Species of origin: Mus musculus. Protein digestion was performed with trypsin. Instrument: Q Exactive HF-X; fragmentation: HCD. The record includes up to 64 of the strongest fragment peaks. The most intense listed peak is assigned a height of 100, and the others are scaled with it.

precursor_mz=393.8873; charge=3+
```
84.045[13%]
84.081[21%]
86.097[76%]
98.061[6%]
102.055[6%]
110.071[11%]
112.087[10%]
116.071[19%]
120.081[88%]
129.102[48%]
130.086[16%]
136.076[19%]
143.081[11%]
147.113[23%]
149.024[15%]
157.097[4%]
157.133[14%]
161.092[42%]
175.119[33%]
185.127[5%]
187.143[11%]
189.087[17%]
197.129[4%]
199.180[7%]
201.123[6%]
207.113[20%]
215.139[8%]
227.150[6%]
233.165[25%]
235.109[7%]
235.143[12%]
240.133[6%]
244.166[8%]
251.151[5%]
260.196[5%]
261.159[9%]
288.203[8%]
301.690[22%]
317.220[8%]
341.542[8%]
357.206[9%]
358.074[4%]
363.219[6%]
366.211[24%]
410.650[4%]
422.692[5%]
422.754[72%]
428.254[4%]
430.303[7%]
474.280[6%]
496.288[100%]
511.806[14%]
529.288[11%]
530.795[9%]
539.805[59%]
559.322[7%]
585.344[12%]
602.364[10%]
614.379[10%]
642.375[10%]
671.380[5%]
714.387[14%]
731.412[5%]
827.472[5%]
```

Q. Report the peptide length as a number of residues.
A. It has 10 residues.

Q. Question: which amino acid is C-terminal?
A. Arginine (R)

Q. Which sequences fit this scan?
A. TSFLEGTLRR 0.99

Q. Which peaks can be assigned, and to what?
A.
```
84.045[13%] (imm. E-H2O)
84.081[21%] (?)
86.097[76%] (imm. L/I)
98.061[6%] (?)
102.055[6%] (imm. E)
110.071[11%] (?)
112.087[10%] (imm. R-NH3)
116.071[19%] (?)
120.081[88%] (imm. F)
129.102[48%] (?)
130.086[16%] (?)
136.076[19%] (?)
143.081[11%] (?)
147.113[23%] (?)
149.024[15%] (?)
157.097[4%] (?)
157.133[14%] (?)
161.092[42%] (a2+)
175.119[33%] (y1+)
185.127[5%] (?)
187.143[11%] (internal-TL-CO)
189.087[17%] (b2+)
197.129[4%] (internal-TL-H2O)
199.180[7%] (?)
201.123[6%] (?)
207.113[20%] (internal-SF-CO)
215.139[8%] (internal-TL)
227.150[6%] (?)
233.165[25%] (internal-FL-CO)
235.109[7%] (internal-SF)
235.143[12%] (?)
240.133[6%] (?)
244.166[8%] (?)
251.151[5%] (?)
260.196[5%] (?)
261.159[9%] (internal-FL)
288.203[8%] (?)
301.690[22%] (y5++)
317.220[8%] (?)
341.542[8%] (?)
357.206[9%] (y6-H2O++)
358.074[4%] (?)
363.219[6%] (?)
366.211[24%] (y6++)
410.650[4%] (?)
422.692[5%] (?)
422.754[72%] (y7++)
428.254[4%] (?)
430.303[7%] (?)
474.280[6%] (?)
496.288[100%] (y8++)
511.806[14%] (?)
529.288[11%] (?)
530.795[9%] (y9-H2O++)
539.805[59%] (y9++)
559.322[7%] (?)
585.344[12%] (y5-NH3+)
602.364[10%] (?)
614.379[10%] (?)
642.375[10%] (?)
671.380[5%] (?)
714.387[14%] (y6-NH3+)
731.412[5%] (y6+)
827.472[5%] (y7-NH3+)
```